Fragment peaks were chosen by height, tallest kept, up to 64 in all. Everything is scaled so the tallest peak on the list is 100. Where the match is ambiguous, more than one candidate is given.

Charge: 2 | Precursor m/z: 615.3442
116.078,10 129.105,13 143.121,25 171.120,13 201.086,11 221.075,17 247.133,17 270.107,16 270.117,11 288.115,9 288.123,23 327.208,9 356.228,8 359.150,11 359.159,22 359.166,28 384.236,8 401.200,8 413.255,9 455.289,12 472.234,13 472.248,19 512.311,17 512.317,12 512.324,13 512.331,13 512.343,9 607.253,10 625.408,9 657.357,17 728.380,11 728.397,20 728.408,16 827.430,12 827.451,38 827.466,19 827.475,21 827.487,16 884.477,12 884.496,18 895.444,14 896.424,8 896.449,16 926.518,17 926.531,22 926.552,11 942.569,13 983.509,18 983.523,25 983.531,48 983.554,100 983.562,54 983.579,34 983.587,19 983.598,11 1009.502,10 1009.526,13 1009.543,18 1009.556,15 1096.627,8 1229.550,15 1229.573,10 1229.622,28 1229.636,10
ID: ASEAIKGAVVGID
How sure: very high
Calculated mass: 1228.6663 Da
Bonds covered: 9 of 12
Source protein: Stress-70 protein, mitochondrial (HSPA9, P38646)
Species: Homo sapiens
Measured neutral mass: 1228.674 Da
Ion assignments:
| m/z | ion |
|---|---|
| 247.133 | y2+ |
| 942.569 | y10+ |
| 288.123 | b3+ |
| 359.159 | b4+ |
| 472.234 | b5+ |
| 657.357 | b7+ |
| 728.397 | b8+ |
| 827.466 | b9+ |
| 926.531 | b10+ |
| 983.554 | b11+ |
| 1096.627 | b12+ |
| 270.107 | b3-H2O+ |
| 327.208 | internal GAVV |
| 356.228 | internal KGAV |
| 401.200 | internal SEAI |

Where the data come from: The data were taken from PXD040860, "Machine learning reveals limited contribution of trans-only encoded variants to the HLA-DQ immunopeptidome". Species: Homo sapiens. Sample details: run type: fraction series; strain: IHW09100; material: HLA-homozygous B lymphoblastoid cells; medium: RPMI with 15% fetal bovine serum and sodium pyruvate; extract: HLA-DQ-bound peptides (SPVL3 antibody affinity eluate); fraction: RP-HPLC fraction 19. Proteolytic digestion was not part of the sample preparation. The measurements were made on TripleTOF 5600.